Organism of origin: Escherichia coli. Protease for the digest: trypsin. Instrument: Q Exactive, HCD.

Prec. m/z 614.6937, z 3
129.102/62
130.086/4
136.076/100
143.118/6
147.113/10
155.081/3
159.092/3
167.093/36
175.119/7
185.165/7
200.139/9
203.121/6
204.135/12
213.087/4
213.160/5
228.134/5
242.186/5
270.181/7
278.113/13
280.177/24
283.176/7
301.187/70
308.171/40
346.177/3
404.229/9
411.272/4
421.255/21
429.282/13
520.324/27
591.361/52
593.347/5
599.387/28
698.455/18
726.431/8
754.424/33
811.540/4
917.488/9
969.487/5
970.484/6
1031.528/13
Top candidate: [Carbamidomethyl]-HLLVAYYNLVGIKPGK (45%) or H[Carbamidomethyl]LLVAYYNLVGIKPGK (25%)
Positional isomers that this scan does not fully resolve.
Labelled peaks (top candidate):
- y1, 147.11
- y2, 204.14
- y3, 301.19
- y4, 429.28
- y6, 599.39
- y7, 698.46
- y8, 811.54
- b2, 308.17
- b3, 421.26
- b4, 520.32
- b5, 591.36
- b6, 754.42
- b7, 917.49
- b8, 1031.53
- y1-H2O, 129.10
- y1-NH3, 130.09
- y3-H2O, 283.18
- y4-H2O, 411.27
- a1, 167.09
- a2, 280.18
- a6, 726.43
- int PG, 155.08
- int LV-CO, 185.17
- int NL-CO, 200.14
- int LV, 213.16
- int NL, 228.13
- int IK, 242.19
- int LVG, 270.18
- int YN, 278.11
- Imm-Y, 136.08